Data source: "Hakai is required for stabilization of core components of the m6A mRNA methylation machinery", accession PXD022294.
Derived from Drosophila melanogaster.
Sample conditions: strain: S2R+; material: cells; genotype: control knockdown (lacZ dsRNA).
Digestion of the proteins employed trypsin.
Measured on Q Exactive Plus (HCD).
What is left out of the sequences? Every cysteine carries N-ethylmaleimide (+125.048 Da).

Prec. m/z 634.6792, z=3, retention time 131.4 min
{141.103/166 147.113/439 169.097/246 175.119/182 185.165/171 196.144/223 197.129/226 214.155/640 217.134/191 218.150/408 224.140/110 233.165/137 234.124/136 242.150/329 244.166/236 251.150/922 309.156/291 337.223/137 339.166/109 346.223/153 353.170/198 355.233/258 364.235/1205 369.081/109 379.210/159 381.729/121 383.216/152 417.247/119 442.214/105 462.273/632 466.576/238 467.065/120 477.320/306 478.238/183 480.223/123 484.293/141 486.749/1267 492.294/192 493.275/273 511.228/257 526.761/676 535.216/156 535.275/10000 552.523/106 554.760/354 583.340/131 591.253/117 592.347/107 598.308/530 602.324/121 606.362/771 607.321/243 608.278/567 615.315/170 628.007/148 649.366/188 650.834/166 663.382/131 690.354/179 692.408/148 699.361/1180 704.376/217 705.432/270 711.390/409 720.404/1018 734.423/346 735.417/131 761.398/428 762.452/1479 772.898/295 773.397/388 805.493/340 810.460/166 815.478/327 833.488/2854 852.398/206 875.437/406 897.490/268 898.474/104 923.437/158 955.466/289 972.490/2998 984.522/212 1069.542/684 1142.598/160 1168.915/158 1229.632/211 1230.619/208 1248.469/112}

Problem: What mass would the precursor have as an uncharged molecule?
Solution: 1901.016 Da, where the mass equals 3 times (m/z − 1.00728).

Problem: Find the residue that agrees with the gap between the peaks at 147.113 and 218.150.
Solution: The spacing of 71.037 matches alanine (A), whose residue mass is 71.037.

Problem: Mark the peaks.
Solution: 147.113 [y1]; 218.150 [y2]; 462.273 [y4]; 704.376 [y6]; 761.398 [y7]; 875.437 [y8]; 972.490 [y9]; 486.749 [y9++]; 1069.542 [y10]; 535.275 [y10++]; 251.150 [b2]; 364.235 [b3]; 477.320 [b4]; 606.362 [b5]; 705.432 [b6]; 762.452 [b7]; 381.729 [b7++]; 833.488 [b8]; 417.247 [b8++]; 955.466 [y9-NH3]; 478.238 [y9-NH3++]; 526.761 [y10-NH3++]; 346.223 [b3-H2O]; 815.478 [b8-H2O]; 805.493 [a8]; 141.103 [internal-AP-CO]; 169.097 [internal-AP]; 309.156 [internal-PPN]; 480.223 [internal-PPNGN]; 493.275 [internal-HIIE]; 511.228 [internal-PNGNQ]; 608.278 [internal-PPNGNQ]

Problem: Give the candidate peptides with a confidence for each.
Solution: LHIIEVGAPPNGNQPFAK
P(correct): 0.99